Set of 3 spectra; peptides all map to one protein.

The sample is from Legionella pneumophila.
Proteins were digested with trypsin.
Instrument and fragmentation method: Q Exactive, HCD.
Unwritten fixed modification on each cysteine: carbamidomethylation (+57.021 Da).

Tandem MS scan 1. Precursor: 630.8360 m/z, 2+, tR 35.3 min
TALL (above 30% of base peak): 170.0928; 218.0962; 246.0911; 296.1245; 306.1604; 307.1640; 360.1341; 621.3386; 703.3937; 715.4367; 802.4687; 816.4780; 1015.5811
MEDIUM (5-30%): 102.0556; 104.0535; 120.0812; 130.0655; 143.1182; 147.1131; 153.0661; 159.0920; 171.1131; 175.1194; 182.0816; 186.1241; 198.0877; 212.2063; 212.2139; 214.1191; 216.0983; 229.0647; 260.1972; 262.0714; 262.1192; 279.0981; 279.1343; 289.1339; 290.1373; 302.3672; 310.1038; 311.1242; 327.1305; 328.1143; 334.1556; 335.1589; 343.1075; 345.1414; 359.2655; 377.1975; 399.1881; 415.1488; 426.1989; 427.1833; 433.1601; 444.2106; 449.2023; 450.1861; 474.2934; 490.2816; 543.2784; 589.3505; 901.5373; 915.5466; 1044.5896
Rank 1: NMNVSGALDVLK
Confidence: high, 99%
Next best: none close
Explained peaks:
104.0535,immonium M
147.1131,y1
198.0877,SGA-H2O internal
216.0983,SGA internal
218.0962,a2
229.0647,b2-NH3
246.0911,b2
260.1972,y2
343.1075,b3-NH3
359.2655,y3
360.1341,b3
474.2934,y4
715.4367,y7
802.4687,y8
901.5373,y9
1015.5811,y10

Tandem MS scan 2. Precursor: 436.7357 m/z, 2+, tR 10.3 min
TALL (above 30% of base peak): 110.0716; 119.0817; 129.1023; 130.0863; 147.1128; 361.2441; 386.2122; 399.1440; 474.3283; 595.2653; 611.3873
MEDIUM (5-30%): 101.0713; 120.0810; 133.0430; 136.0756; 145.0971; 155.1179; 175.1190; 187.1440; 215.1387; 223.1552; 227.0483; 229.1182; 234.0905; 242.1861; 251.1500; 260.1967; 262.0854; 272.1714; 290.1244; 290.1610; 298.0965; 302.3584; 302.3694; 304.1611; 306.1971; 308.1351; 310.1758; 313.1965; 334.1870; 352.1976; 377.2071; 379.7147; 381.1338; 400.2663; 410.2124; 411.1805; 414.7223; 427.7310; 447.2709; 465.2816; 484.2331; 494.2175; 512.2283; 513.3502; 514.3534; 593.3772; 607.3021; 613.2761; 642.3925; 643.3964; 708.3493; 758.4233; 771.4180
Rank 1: TCHITIK
Confidence: high, 99%
Next best: none close
Explained peaks:
110.0716,immonium H
129.1023,y1-H2O
130.0863,y1-NH3
133.0430,immonium C(cam)
147.1128,y1
187.1440,IT-CO internal
215.1387,IT internal
223.1552,HI-CO internal
234.0905,a2
242.1861,y2-H2O
251.1500,HI internal
260.1967,y2
262.0854,b2
298.0965,CH internal
306.1971,y5++
334.1870,HIT-H2O internal
352.1976,HIT internal
361.2441,y3
377.2071,y6-H2O++
381.1338,b3-H2O
386.2122,y6++
399.1440,b3
411.1805,CHI internal
427.7310,p-H2O++
465.2816,HITI internal
474.3283,y4
484.2331,a4
494.2175,b4-H2O
512.2283,b4
593.3772,y5-H2O
595.2653,b5-H2O
611.3873,y5
613.2761,b5
708.3493,b6-H2O
771.4180,y6

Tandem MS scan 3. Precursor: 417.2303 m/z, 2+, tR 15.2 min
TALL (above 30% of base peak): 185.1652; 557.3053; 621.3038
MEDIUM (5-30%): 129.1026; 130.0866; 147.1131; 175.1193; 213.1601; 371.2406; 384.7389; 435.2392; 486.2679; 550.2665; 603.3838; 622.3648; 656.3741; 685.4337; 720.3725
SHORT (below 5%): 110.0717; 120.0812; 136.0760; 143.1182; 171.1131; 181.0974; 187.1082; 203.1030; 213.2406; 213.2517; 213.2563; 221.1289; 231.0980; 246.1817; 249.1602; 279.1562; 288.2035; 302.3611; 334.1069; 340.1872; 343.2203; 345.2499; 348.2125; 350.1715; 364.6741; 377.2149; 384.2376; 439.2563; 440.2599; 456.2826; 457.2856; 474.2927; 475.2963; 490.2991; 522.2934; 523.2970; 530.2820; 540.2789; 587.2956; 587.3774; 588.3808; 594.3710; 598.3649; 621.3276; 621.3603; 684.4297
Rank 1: LVADM(ox)IR
Confidence: high, 99%
Next best: none close
Explained peaks:
143.1182,VA-CO internal
171.1131,VA internal
175.1193,y1
185.1652,a2
213.1601,b2
288.2035,y2
334.1069,ADM(ox) internal
371.2406,y3-CH4SO
435.2392,y3
486.2679,y4-CH4SO
550.2665,y4
557.3053,y5-CH4SO
621.3038,y5
656.3741,y6-CH4SO
720.3725,y6
Likely co-fragmented peptide: M(ox)PIEVVK (2+, m/z 416.24): y1 147.1131, y2 246.1817, y3 345.2499, y4 474.2927, y5 587.3774, y6 684.4297

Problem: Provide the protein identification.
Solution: Large ribosomal subunit protein uL22 (rplV, Q5ZYN8).

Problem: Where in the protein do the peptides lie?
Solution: LVADMIR (20-26), NMNVSGALDVLK (27-38), TCHITIK (101-107).

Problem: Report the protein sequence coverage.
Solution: Of 112 residues, they cover 26 (23%).